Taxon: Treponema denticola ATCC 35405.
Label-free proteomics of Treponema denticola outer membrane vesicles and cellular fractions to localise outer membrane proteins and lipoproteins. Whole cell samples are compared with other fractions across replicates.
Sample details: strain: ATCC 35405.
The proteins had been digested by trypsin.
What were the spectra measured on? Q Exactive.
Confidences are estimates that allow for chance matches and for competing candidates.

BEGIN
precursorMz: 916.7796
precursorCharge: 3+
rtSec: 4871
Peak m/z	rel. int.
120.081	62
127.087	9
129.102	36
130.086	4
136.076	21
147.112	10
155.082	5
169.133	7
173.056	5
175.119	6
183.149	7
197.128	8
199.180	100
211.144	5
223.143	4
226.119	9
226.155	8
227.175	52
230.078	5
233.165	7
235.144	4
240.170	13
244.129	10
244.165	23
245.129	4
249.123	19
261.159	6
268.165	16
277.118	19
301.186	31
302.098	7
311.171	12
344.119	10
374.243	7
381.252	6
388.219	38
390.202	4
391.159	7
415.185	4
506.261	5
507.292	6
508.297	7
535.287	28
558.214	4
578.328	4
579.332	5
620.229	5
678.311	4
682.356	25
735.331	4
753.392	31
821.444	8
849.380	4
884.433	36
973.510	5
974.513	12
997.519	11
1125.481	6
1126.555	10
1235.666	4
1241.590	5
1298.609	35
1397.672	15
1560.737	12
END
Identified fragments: 147.11 (y1 +K), 244.17 (y2 +P), 301.19 (y3 +G), 388.22 (y4 +S), 535.29 (y5 +F), 682.36 (y6 +F), 753.39 (y7 +A), 884.43 (y8 +M), 997.52 (y9 +I), 1126.56 (y10 +E), 1241.59 (y11 +D), 1298.61 (y12 +G), 1397.67 (y13 +V), 1560.74 (y14 +Y), 227.18 (b2 +II), 374.24 (b3 +F), 129.10 (y1-H2O), 130.09 (y1-NH3), 226.16 (y2-H2O), 199.18 (a2), 127.09 (internal GP-CO), 155.08 (internal GP), 173.06 (internal GD), 230.08 (internal GGD), 233.17 (internal IF-CO), 244.13 (internal DK), 245.13 (internal IM), 249.12 (internal FE-CO), 261.16 (internal IF), 277.12 (internal FE), 302.10 (internal GDE), 344.12 (internal NGGD), 390.20 (internal IFE), 391.16 (internal FEN), 415.19 (internal GDEI), 506.26 (internal VDKY), 120.08 (imm F), 136.08 (imm Y)
Peptide candidates:
  IIFENGGDVDKYVGDEIMAFFSGPK (confidence 0.99)
Formula: C126H186N28O39S
Calculated monoisotopic mass: 2747.3153 Da
Backbone bonds with an ion: 16 of 24
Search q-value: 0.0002
Source protein: Adenylate/guanylate cyclase catalytic domain protein (TDE_0401, Q73QP2)
Protein positions: 580-604
Organism: Treponema denticola
Precursor neutral mass: 2747.317 Da
Residues the ladder does not order: E4-K11